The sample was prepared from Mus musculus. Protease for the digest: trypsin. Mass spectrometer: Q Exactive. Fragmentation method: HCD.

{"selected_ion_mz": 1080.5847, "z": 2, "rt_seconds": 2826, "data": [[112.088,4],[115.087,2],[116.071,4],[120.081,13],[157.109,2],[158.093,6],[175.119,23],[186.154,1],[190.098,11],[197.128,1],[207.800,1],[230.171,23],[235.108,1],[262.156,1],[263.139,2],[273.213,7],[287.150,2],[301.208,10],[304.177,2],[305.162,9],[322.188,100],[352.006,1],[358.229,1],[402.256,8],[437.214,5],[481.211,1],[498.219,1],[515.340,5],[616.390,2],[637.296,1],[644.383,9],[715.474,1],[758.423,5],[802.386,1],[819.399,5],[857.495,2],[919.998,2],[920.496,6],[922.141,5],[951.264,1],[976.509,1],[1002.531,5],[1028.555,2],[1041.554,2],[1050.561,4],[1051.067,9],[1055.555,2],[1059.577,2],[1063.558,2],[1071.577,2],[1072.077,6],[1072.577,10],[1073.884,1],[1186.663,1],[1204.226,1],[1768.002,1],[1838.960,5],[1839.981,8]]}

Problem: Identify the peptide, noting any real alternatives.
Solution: [+229.1629]-ATLENVTNLRPVGEDFR (99%)

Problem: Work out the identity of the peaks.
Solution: 112.088: immonium R-17; 120.081: immonium F; 157.109: y1-18; 158.093: y1-17; 175.119: y1; 197.128: int. PV; 230.171: whole tag; 273.213: a1; 301.208: b1; 304.177: y2-18; 305.162: y2-17; 322.188: y2; 402.256: b2; 437.214: y3; 498.219: int. PVGED; 515.340: b3; 616.390: a4; 644.383: b4; 758.423: b5; 819.399: y7; 857.495: b6; 919.998: b15^2; 1055.555: b8-17; 1071.577: precursor-18^2; 1072.077: precursor-17^2; 1072.577: b8

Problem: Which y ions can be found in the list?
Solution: y1, y2, y3 and y7.

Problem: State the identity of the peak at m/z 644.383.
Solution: The signal at m/z 644.383 corresponds to b4, namely the first 4 residues (ATLE), charge 1+.

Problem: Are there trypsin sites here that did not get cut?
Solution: None.

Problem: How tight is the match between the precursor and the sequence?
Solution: Against the calculated m/z of 1080.5842, the error is +0.5 ppm.